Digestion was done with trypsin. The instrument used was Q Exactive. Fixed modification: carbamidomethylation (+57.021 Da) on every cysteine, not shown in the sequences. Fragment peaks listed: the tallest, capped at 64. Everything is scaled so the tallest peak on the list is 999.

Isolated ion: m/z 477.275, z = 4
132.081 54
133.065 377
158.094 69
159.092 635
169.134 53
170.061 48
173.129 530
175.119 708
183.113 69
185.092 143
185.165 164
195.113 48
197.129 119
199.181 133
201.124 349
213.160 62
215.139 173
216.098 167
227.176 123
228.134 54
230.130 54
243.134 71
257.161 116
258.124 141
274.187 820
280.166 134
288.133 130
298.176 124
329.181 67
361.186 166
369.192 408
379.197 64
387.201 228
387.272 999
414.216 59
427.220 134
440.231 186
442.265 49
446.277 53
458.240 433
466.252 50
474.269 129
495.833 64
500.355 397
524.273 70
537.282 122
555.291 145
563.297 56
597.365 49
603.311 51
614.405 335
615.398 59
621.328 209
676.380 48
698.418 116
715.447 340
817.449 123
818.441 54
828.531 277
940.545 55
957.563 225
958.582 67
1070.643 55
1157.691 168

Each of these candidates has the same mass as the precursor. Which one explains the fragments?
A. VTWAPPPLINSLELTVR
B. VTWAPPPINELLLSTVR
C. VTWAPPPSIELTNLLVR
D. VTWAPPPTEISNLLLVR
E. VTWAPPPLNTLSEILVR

C, which is VTWAPPPSIELTNLLVR.

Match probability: 0.99
Peak labels:
- 175.119: y1
- 274.187: y2
- 387.272: y3
- 500.355: y4
- 614.405: y5
- 715.447: y6
- 828.531: y7
- 1157.691: y10
- 201.124: b2
- 387.201: b3
- 458.240: b4
- 555.291: b5
- 158.094: y1-NH3
- 257.161: y2-NH3
- 698.418: y6-NH3
- 940.545: y8-NH3
- 183.113: b2-H2O
- 369.192: b3-H2O
- 440.231: b4-H2O
- 537.282: b5-H2O
- 173.129: a2
- 185.092: internal-PS
- 185.165: internal-LV-CO
- 195.113: internal-PP
- 197.129: internal-LT-H2O
- 199.181: internal-LL-CO
- 213.160: internal-LV
- 215.139: internal-LT
- 216.098: internal-TN
- 227.176: internal-LL
- 228.134: internal-NL
- 230.130: internal-WA-CO
- 243.134: internal-IE
- 258.124: internal-WA
- 280.166: internal-PSI-H2O
- 288.133: internal-TW
- 298.176: internal-PSI
- 329.181: internal-LTN
- 379.197: internal-PPPS
- 427.220: internal-PSIE
- 442.265: internal-LTNL
- 524.273: internal-PPSIE
- 621.328: internal-PPPSIE
- 159.092: W immonium